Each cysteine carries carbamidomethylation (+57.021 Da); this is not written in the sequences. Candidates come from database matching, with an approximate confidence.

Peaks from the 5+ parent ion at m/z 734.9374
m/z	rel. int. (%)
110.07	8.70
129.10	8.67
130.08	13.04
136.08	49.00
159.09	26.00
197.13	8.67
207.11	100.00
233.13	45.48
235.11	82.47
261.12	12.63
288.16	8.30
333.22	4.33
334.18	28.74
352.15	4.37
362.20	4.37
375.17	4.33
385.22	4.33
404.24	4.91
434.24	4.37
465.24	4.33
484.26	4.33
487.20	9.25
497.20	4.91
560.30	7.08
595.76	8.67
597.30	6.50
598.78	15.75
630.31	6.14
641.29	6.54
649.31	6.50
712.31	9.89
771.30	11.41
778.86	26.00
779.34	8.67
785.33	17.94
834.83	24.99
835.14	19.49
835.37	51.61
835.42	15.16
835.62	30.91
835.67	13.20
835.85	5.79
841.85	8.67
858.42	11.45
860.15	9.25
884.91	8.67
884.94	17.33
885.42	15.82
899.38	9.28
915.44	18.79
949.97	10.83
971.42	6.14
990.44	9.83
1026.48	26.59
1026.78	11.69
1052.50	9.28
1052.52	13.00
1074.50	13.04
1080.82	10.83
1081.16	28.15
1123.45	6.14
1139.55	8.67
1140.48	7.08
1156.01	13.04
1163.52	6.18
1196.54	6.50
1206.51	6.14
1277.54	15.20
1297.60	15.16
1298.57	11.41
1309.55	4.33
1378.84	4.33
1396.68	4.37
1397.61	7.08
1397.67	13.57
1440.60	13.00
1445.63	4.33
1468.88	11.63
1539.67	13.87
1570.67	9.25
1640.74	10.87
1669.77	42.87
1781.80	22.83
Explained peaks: [(110.07, "immonium H"), (129.10, "y1-H2O"), (130.08, "y1-NH3"), (136.08, "immonium Y"), (197.13, "int VP"), (207.11, "a2"), (233.13, "int PY-CO"), (235.11, "b2"), (261.12, "int PY"), (334.18, "b3"), (434.24, "y3"), (597.30, "y4"), (598.78, "y11++"), (649.31, "y12++"), (778.86, "y14++"), (858.42, "y7"), (884.94, "y16++"), (915.44, "y8"), (1026.48, "y27+++"), (1052.50, "y9"), (1074.50, "y19++"), (1080.82, "y28+++"), (1081.16, "y28+++ isotope"), (1156.01, "y20++"), (1196.54, "y11"), (1297.60, "y12"), (1396.68, "y13"), (1539.67, "y14-NH3"), (1669.77, "y15")]
Sequences that fit:
1. AYVPYGGEEHEKYSYEVLCVTGSHGGGFYTWK - confident
Formula: C169H232N40O51S | Monoisotopic mass: 3669.6511 Da | Cleavages seen: 17 of 31 | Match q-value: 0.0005 | Precursor neutral mass: 3669.651 Da

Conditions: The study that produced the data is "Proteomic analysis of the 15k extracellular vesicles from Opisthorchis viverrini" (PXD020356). The sample derives from Opisthorchis viverrini. Conditions of this sample: material: extracellular vesicles pelleting at 15,000 g (microvesicles); extract: EV cargo (luminal) proteins. The protease used was trypsin. Data acquired on TripleTOF 6600.